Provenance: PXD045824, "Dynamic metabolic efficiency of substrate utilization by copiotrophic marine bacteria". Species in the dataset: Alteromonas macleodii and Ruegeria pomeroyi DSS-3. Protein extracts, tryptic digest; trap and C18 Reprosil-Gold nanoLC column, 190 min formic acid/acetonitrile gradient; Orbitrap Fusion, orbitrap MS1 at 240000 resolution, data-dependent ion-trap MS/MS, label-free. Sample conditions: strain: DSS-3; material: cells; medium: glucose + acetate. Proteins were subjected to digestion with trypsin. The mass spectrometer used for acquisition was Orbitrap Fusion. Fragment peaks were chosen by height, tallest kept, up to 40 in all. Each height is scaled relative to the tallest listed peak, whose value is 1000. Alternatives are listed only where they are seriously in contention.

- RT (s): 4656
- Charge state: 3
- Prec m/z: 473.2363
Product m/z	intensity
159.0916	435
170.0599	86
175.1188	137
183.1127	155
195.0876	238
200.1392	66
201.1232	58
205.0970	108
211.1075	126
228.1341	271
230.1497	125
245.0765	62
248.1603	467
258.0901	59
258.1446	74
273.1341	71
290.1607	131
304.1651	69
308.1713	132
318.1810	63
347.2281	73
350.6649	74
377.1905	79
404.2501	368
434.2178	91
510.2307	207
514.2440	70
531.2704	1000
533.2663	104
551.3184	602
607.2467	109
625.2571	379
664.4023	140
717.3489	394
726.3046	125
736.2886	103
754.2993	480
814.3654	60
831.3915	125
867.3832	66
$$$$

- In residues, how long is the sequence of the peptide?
  Length: 13 residues.

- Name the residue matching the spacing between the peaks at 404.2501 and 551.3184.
  It works out to 147.0683, which fits phenylalanine (F) (residue mass 147.0684).

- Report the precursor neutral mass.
  The value is 1416.687 Da, the product of (m/z − 1.00728) and 3.

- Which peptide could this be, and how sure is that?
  {"HGLSDDEIFGVTK": "99%"}

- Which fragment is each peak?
  248.1603: y(2), 347.2281: y(3), 404.2501: y(4), 551.3184: y(5), 664.4023: y(6), 195.0876: b(2), 308.1713: b(3), 510.2307: b(5), 625.2571: b(6), 754.2993: b(7), 867.3832: b(8), 230.1497: y(2)-H2O, 290.1607: b(3)-H2O, 377.1905: b(4)-H2O, 607.2467: b(6)-H2O, 736.2886: b(7)-H2O, 726.3046: a(7), 183.1127: LS-H2O internal, 201.1232: LS internal, 205.0970: FG internal, 245.0765: DE internal, 258.1446: GLS internal, 304.1651: FGV internal, 318.1810: IFG internal
Likely co-fragmented peptide: LNWPC(cam)VR (2+), giving 175.1188: y(1), 228.1341: b(2), 434.2178: y(3), 531.2704: y(4), 717.3489: y(5), 831.3915: y(6)